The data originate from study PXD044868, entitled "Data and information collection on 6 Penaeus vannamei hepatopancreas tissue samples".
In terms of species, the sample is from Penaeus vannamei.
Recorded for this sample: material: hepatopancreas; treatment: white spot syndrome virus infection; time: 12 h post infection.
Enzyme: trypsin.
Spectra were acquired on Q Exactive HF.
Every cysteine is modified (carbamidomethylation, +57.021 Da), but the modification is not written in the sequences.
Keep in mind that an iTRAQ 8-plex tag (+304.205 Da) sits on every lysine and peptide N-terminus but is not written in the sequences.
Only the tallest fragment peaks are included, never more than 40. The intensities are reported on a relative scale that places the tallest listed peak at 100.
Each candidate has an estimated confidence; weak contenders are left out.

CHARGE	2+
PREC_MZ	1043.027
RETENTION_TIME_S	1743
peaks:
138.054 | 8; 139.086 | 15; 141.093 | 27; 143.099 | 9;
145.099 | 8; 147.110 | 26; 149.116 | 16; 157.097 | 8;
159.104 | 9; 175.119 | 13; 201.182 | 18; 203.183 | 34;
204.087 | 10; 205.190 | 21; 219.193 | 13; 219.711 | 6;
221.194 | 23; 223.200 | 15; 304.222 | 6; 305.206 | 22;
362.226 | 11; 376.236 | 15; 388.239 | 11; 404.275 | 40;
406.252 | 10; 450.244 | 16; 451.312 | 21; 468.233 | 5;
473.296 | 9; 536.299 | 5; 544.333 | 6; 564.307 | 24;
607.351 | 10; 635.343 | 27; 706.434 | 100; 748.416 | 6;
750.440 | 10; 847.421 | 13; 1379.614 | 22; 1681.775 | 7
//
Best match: VCAPDCTGVDPGTK (confidence 80%) or anything else (confidence 20%)
Precursor neutral mass: 2084.039 Da
Assignments:
706.434 → y4
404.275 → b1
635.343 → b3
564.307 → b2
1379.614 → b10
451.312 → y1
847.421 → b5
607.351 → a3
1681.775 → y13